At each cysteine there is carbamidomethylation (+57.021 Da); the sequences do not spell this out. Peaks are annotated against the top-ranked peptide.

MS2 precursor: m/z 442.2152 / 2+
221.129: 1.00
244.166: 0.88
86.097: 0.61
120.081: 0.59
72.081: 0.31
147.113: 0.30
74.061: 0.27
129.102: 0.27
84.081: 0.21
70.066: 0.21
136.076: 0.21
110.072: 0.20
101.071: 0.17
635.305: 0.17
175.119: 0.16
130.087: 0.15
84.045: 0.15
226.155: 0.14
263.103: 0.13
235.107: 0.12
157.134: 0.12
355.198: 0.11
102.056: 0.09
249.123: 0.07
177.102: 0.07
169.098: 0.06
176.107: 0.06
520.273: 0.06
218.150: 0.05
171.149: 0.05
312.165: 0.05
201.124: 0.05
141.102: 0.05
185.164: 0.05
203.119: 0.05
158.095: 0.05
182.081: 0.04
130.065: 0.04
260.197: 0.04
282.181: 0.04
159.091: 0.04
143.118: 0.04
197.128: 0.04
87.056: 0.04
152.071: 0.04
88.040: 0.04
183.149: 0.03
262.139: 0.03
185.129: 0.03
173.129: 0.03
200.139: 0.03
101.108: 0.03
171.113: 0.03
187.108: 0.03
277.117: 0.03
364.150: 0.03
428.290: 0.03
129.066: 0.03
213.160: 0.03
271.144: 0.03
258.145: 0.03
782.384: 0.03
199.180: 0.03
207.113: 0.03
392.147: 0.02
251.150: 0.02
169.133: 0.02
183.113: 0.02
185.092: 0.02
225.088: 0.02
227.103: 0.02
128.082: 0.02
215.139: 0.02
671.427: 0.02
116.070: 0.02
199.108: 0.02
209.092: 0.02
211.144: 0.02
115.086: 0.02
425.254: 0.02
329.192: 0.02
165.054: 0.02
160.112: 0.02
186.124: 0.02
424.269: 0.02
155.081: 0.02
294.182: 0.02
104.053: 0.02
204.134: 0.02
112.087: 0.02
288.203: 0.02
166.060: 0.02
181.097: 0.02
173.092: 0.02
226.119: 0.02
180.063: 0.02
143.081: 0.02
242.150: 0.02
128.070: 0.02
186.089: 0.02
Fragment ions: 221.129 (a2), 244.166 (y2), 120.081 (F immonium), 147.113 (y1), 74.061 (a1), 129.102 (y1-H2O), 84.081 (K-NH3 immonium), 70.066 (P immonium), 635.305 (y5), 130.087 (y1-NH3), 84.045 (E-H2O immonium), 226.155 (y2-H2O), 263.103 (internal FD), 235.107 (internal FD-CO), 355.198 (y3-H2O), 102.056 (E immonium), 249.123 (b2), 520.273 (y4), 88.040 (D immonium), 101.108 (K immonium), 277.117 (internal FE), 364.150 (b3), 392.147 (internal DFE), 227.103 (internal EP), 199.108 (internal EP-CO), 209.092 (internal EP-H2O)
Shortlist:
#1 TFDFEPK, probability 99%
Elemental formula: C42H58N8O13; Monoisotopic mass: 882.4123 Da; Mass error: +4.0 ppm; Matched intensity: 58%; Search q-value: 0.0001; Protein: glutamine synthetase (gln-1, Q95YD1); Position in protein: 51-57; Organism: Caenorhabditis elegans; Neutral mass: 882.416 Da; Order taken from the database: T1-F2, F4-E5

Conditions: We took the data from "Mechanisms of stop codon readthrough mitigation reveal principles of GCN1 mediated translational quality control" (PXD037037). Species listed for the study: Caenorhabditis elegans and Homo sapiens. Peptides were produced with trypsin as the protease. Data were collected with HCD fragmentation on Q Exactive HF.